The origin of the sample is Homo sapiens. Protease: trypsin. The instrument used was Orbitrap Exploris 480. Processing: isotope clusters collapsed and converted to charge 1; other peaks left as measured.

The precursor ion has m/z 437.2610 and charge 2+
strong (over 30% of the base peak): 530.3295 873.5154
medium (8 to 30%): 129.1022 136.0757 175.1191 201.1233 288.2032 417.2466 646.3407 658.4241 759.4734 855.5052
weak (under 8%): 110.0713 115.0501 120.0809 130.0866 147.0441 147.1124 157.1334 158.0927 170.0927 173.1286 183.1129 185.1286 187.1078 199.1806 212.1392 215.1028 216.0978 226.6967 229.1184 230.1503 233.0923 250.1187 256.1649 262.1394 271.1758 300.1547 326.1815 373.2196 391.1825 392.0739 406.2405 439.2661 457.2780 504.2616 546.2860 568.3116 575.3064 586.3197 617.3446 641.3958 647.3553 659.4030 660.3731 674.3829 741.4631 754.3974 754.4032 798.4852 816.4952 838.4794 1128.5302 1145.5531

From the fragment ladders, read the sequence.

Precursor m/z 437.2610 at 2+ works out to 872.507 Da neutral mass.

In the y series, reading runs from the C-terminus and begins at water plus a proton (19.018):
y1 175.1191: +156.1013 = R
y2 288.2032: +113.0841 = L/I
y3 417.2466: +129.0434 = E
y4 530.3295: +113.0829 = L/I
y5 658.4241: +128.0946 = K
y6 759.4734: +101.0493 = T
Gap between the last y ion and the whole peptide (MH+): 114.04 = N

b series read N-terminus first; origin at a proton (1.007):
b2 216.0978: +215.0905 = a mass that would fit N + T, or Q + S
b4 457.2780: +241.1802 = a mass that would fit K + L/I
b5 586.3197: +129.0417 = E
From: last b ion; to: whole peptide (MH+ - H2O); difference: 269.18 = a mass that would fit L/I + R

The peptide assignment is NTKLELR, for which the calculated mass is 872.508 Da. These steps cannot tell L from I.

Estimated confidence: firm
Ion assignments:
175.1191  y1
288.2032  y2
417.2466  y3
530.3295  y4
658.4241  y5
759.4734  y6
216.0978  b2
457.2780  b4
586.3197  b5
158.0927  y1-NH3
271.1758  y2-NH3
641.3958  y5-NH3
741.4631  y6-H2O
326.1815  b3-H2O
439.2661  b4-H2O
568.3116  b5-H2O
873.5154  prec